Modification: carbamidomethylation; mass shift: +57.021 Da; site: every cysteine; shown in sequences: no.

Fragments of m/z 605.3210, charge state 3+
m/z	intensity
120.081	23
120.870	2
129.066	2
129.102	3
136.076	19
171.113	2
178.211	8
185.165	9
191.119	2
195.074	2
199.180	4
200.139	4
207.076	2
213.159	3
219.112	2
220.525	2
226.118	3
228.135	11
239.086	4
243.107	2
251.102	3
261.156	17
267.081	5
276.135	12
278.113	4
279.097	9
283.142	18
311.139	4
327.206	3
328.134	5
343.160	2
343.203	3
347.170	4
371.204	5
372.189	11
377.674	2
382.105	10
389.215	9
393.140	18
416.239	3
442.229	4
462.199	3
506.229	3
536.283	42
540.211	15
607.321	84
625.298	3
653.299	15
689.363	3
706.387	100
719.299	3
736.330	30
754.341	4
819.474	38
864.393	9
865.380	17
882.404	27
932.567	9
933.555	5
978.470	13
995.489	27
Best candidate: FYNDLTQLLVAFQNK
Probability correct: 0.99
Other contenders: none
Modifications: none | Elemental formula: C85H128N20O24 | Matched intensity: 85% | Bonds covered: 11 of 14 | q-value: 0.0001 | Measured neutral mass: 1812.941 Da | Order not shown by the fragments: F1-Y2, N3-D4, N14-K15
Matched peaks: 706.387 (y6) | 607.321 (y5) | 536.283 (y4) | 819.474 (y7) | 736.330 (b6-18) | 995.489 (b8) | 882.404 (b7) | 120.081 (Imm-F) | 136.076 (Imm-Y) | 393.140 (int(YND)) | 283.142 (a2) | 261.156 (y2) | 865.380 (b7-17) | 540.211 (b4) | 653.299 (b5) | 978.470 (b8-17) | 276.135 (int(FQ)) | 372.189 (y3-17) | 185.165 (int(LV-28)) | 864.393 (b7-18) | 932.567 (y8) | 389.215 (y3) | 371.204 (y3-18) | 754.341 (b6) | 311.139 (b2) | 347.170 (int(AFQ)) | 278.113 (int(YN)) | 129.102 (y1-18) | 506.229 (int(YNDL)) | 213.159 (int(LV)) | 625.298 (a5) | 689.363 (y6-17) | 219.112 (int(AF)) | 191.119 (int(AF-28)) | 343.160 (int(NDL)) | 171.113 (int(VA))

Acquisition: Species listed for the study: Spodoptera frugiperda and Trichoplusia ni. Sample details: strain: High Five; material: cells; extract: tryptic peptides, high pH reversed-phase prefractionated; method: MaxQuant Andromeda peak list, HCD FTMS. Proteolytic enzyme: trypsin. Charge deconvolution was applied to those fragments whose charge was readable.